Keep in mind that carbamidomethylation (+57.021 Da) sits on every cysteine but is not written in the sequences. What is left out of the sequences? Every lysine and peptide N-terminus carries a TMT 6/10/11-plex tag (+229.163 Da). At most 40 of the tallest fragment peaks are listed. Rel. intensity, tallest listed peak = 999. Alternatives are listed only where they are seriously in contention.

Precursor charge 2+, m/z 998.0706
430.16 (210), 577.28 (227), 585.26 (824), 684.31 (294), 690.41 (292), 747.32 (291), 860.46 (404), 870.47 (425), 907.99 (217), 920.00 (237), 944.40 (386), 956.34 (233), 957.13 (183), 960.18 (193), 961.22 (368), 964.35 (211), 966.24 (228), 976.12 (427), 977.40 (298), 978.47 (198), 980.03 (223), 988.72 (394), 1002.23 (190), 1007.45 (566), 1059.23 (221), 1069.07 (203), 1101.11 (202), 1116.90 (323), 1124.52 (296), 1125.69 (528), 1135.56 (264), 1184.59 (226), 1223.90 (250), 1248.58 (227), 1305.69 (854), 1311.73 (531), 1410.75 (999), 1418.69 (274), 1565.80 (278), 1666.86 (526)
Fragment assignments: b2+ at 430.16 | b3+ at 577.28 | y5+ at 585.26 | y6+ at 684.31 | b4+ at 690.41 | b5+ at 747.32 | b6+ at 860.46 | y7+ at 870.47 | y8+ at 1007.45 | b8+ at 1125.69 | y9+ at 1135.56 | y10+ at 1248.58 | y11+ at 1305.69 | b9+ at 1311.73 | b10+ at 1410.75 | y12+ at 1418.69 | y13+ at 1565.80 | y14+ at 1666.86
ID: VTFLGLQHWVPELAR [near certain, 99%]
Elemental formula: C92[13C]4H148N23[15N]O22; Precursor mass error: -1.9 ppm; Matched intensity: 58%; Bonds covered: 10 of 14; Protein match: Lactadherin (MFGE8, Q08431); Location: 93-107; Protein's organism: Homo sapiens; Stretches of unproven order: P11-R15

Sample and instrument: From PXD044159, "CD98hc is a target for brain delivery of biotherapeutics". Species of origin: Homo sapiens. Digestion enzyme: trypsin. Data were collected with CID fragmentation on Orbitrap Fusion. Low-resolution MS/MS; allow 0.5 m/z on fragment masses.